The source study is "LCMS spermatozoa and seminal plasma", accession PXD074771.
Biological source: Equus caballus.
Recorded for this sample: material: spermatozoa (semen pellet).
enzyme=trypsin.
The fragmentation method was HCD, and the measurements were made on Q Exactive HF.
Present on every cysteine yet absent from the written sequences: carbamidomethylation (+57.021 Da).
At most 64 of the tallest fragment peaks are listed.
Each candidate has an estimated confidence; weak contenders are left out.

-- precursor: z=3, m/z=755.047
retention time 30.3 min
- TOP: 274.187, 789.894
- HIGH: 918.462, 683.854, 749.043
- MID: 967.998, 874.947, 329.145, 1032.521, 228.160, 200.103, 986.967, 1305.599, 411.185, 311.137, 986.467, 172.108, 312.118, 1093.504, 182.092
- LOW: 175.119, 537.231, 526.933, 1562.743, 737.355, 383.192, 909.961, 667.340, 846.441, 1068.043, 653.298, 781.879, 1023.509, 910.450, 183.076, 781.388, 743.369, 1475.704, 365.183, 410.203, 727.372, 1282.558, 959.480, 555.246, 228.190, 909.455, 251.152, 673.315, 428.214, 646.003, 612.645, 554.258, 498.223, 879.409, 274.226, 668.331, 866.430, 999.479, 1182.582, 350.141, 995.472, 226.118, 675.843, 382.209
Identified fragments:
172.108 → a2
175.119 → y1
182.092 → b2-H2O
183.076 → b2-NH3
200.103 → b2
251.152 → int. HL
274.187 → y2
311.137 → b3-H2O
312.118 → b3-NH3
329.145 → b3
383.192 → int. GIPD
410.203 → b4-H2O
411.185 → b4-NH3
428.214 → b4
498.223 → b5-NH3
554.258 → b6-H2O
555.246 → b6-NH3
667.340 → b7-H2O
668.331 → b7-NH3
683.854 → y11²⁺
749.043 → p-H2O³⁺
781.388 → y13-NH3²⁺
789.894 → y13²⁺
846.441 → y14²⁺
866.430 → y15-NH3²⁺
874.947 → y15²⁺
909.455 → y16-H2O²⁺
909.961 → y16-H2O²⁺ M+1
918.462 → y16²⁺
959.480 → y17-NH3²⁺
967.998 → y17²⁺
986.467 → b18-H2O²⁺
986.967 → b18-NH3²⁺
995.472 → b18²⁺
1023.509 → y18-H2O²⁺
1032.521 → y18²⁺
1068.043 → y19²⁺
Ranked matches:
* QAEVSGIPDHLTNCVRPDVR [almost certain]
Molecular formula: C94H155N31O32S
Monoisotopic mass: 2262.1175 Da
Intensity explained: 80%
Bond coverage: 10 of 19
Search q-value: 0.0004
Taxon: Equus caballus
Order not fixed by the main ion series: P8-D9, H10-D18